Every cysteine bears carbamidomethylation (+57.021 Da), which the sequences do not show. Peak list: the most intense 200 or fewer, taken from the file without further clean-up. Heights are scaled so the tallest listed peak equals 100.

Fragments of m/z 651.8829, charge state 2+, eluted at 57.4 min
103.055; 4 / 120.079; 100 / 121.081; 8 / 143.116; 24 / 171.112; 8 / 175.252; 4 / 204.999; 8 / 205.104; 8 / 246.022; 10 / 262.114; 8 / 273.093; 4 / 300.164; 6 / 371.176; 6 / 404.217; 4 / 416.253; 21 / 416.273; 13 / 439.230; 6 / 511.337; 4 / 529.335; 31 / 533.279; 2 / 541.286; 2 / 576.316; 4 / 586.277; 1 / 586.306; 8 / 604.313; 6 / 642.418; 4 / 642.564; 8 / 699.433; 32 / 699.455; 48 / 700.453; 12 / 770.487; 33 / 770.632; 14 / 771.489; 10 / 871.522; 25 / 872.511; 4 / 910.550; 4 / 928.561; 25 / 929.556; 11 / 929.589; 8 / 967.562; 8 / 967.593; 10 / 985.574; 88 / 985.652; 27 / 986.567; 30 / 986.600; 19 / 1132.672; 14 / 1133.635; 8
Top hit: GLFGGTAGLLGLAR - very strong, 99%
Elemental formula: C59H99N17O16
Calculated monoisotopic mass: 1301.7456 Da
Mass error: +4.4 ppm
Matched intensity: 73%
Measured neutral mass: 1301.751 Da
Residues the ladder does not order: G1-L2, G11-R14
Assignments:
F immonium	120.079
F immonium 13C	121.081
a2	143.116
b2	171.112
internal-FGG	262.114
b3-H2O	300.164
y4	416.253
y5	529.335
b6	533.279
a7	576.316
b7-H2O	586.306
b7	604.313
y6	642.418
y7	699.455
y7 13C	700.453
y8	770.487
y8 13C	771.489
y9	871.522
y9 13C	872.511
y10-H2O	910.550
y10	928.561
y10 13C	929.556
y11-H2O	967.562
y11	985.574
y11 13C	986.567
y12	1132.672

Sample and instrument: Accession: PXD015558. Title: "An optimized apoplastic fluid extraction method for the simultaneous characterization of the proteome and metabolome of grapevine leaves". The sample is from Vitis vinifera. Apoplastic fluid from vacuum-infiltrated leaves; proteins precipitated with ammonium acetate in methanol, separated by 1D gel into two fractions, in-gel trypsin digestion; nanoLC425 Eksigent coupled to a TripleTOF 6600, search against NCBI Vitis vinifera. Conditions of this sample: material: leaf apoplastic fluid; extract: apoplastic proteins, methanol/ammonium acetate precipitated, in-gel trypsin digest. The proteins were cleaved with trypsin. Instrument for these spectra: TripleTOF 6600.